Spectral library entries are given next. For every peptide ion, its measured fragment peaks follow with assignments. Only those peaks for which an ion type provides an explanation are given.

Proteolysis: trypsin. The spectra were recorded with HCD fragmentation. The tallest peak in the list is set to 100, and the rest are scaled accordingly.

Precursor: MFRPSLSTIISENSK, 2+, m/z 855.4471
120.081 [33] <immonium F>; 129.103 [100] <y1-H2O>; 130.087 [38] <y1-NH3>; 147.113 [69] <y1>; 201.124 [21] <internal SL>; 234.146 [57] <y2>;
348.192 [32] <y3>; 435.220 [24] <b3>; 564.264 [40] <y5>; 677.350 [18] <y6>; 846.939 [25] <p-NH3 2+>; 920.472 [34] <b8>;
1005.561 [26] <a9>; 1033.557 [53] <b9>; 1118.648 [37] <a10>; 1146.640 [44] <b10>; 1334.714 [17] <a12>; 1362.712 [36] <b12>;
1476.755 [22] <b13>
Estimated confidence: 0.99

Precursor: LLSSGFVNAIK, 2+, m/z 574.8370
120.081 [10] <immonium F>; 129.103 [6] <y1-H2O>; 130.087 [6] <y1-NH3>; 147.114 [11] <y1>; 173.129 [3] <internal LS-CO>; 199.181 [100] <a2>;
201.125 [4] <internal LS>; 227.176 [26] <b2>; 260.198 [4] <y2>; 285.158 [4] <internal VNA>; 299.173 [4] <internal NAI>; 314.210 [3] <b3>;
331.235 [5] <y3>; 379.162 [6] <internal SSGF>; 428.254 [3] <y4-NH3>; 445.279 [16] <y4>; 544.349 [8] <y5>; 691.415 [5] <y6>;
748.441 [15] <y7>; 835.469 [13] <y8>; 904.491 [4] <y9-H2O>; 922.502 [53] <y9>; 1035.590 [7] <y10>
Estimated confidence: 0.99

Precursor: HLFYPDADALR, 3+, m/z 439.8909
110.072 [57] <immonium H>; 120.081 [100] <immonium F>; 136.076 [67] <immonium Y>; 158.093 [8] <y1-NH3>; 159.077 [6] <internal DA-CO>; 175.120 [46] <y1>;
185.093 [7] <internal PD-CO>; 187.073 [6] <internal DA>; 213.088 [24] <internal PD>; 223.157 [30] <a2>; 251.151 [59] <b2>; 271.177 [8] <y2-NH3>;
288.204 [12] <y2>; 359.241 [48] <y3>; 380.210 [55] <b3-H2O>; 398.220 [38] <b3>; 474.269 [40] <y4>; 533.288 [14] <a4>;
545.306 [38] <y5>; 561.285 [46] <b4>; 642.326 [6] <y6-H2O>; 660.333 [35] <y6>; 739.372 [6] <y7-H2O>; 757.385 [8] <y7>;
773.364 [7] <b6>
Estimated confidence: 0.99